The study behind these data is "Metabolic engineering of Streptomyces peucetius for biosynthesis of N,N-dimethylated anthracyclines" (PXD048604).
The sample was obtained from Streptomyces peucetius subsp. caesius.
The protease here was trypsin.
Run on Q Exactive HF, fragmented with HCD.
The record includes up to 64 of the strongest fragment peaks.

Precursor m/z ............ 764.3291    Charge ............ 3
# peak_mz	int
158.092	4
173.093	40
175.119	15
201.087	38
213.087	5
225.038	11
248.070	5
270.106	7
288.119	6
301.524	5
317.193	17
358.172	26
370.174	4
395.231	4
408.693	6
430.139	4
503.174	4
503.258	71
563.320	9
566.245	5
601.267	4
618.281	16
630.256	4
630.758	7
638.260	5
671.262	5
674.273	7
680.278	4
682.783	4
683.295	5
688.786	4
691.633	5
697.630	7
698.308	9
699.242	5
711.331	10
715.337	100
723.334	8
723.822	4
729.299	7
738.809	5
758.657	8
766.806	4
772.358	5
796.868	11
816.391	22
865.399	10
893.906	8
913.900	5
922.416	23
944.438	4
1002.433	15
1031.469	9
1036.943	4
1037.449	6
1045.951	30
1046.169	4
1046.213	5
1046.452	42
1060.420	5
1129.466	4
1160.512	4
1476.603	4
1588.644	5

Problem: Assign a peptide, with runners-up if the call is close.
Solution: AESC[+57.0215]GGHFREESQTPDGEAAR 0.99

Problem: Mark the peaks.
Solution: y7 = 715.337; y5 = 503.258; y19++ iso1 = 1046.452; a2 = 173.093; b2 = 201.087; y19++ = 1045.951; y7++ = 358.172; y17++ = 922.416; y8 = 816.391; y3 = 317.193; y6 = 618.281; y1 = 175.119; b9 = 1002.433; y14++ = 796.868; y15++ = 865.399; y7-NH3 = 698.308; y10 = 1031.469; y13++ = 723.334; parent-NH3+++ = 758.657; y16++ = 893.906; b11++ = 630.758; b12++ = 674.273; b3-H2O = 270.106; b13-H2O++ = 729.299; b3 = 288.119; y8++ = 408.693; y19-NH3++ = 1037.449; int(PD) = 213.087; y17-NH3++ = 913.900; b7 = 699.242; int(SC[+57.0215]) = 248.070; b10++ = 566.245; y11 = 1160.512; y9 = 944.438; y19-H2O++ = 1036.943; y1-NH3 = 158.092; y6-NH3 = 601.267; b4-H2O = 430.139

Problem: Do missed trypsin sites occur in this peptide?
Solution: Missed after R9; count 1.